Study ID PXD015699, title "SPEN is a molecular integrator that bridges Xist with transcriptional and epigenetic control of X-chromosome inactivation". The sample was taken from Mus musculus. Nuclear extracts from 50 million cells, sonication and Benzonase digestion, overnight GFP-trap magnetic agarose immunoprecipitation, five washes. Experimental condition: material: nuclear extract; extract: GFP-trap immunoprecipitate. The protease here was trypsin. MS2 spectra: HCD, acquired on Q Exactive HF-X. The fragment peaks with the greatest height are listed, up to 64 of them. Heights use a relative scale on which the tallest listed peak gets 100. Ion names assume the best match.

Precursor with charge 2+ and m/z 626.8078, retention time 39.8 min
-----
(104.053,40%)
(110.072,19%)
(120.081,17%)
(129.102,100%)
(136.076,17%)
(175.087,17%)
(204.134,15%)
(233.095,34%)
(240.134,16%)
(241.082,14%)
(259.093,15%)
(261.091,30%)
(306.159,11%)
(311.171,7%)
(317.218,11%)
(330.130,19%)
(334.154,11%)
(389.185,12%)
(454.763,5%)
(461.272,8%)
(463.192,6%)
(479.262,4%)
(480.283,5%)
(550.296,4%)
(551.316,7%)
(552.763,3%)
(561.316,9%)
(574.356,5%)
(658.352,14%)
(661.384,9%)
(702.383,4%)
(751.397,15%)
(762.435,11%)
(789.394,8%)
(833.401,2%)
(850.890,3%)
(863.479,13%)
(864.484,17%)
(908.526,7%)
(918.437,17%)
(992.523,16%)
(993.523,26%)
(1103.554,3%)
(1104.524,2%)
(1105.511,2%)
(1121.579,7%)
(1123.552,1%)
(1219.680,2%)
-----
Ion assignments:
461.272 → y4
574.356 → y5
661.384 → y6
762.435 → y7
863.479 → y8
992.523 → y9
1121.579 → y10
261.091 → b2
129.102 → y1-H2O
1103.554 → y10-H2O
233.095 → a2
104.053 → immonium M
Proposed peptide: MEETTSLNLSK, probability 99%
Modifications: none; Chemical formula: C51H89N13O21S; Monoisotopic mass: 1251.6017 Da; Protein: Bromodomain adjacent to zinc finger domain protein 2B (Baz2b, A2AUY4); Observed mass: 1251.601 Da
Likely co-fragmented peptide: MKEIAEAYLGK, charge 2, m/z 626.83; its peaks: y2 204.134, y3 317.218, b3 389.185, y4 480.283, y5 551.316, y7 751.397, y8 864.484, y9 993.523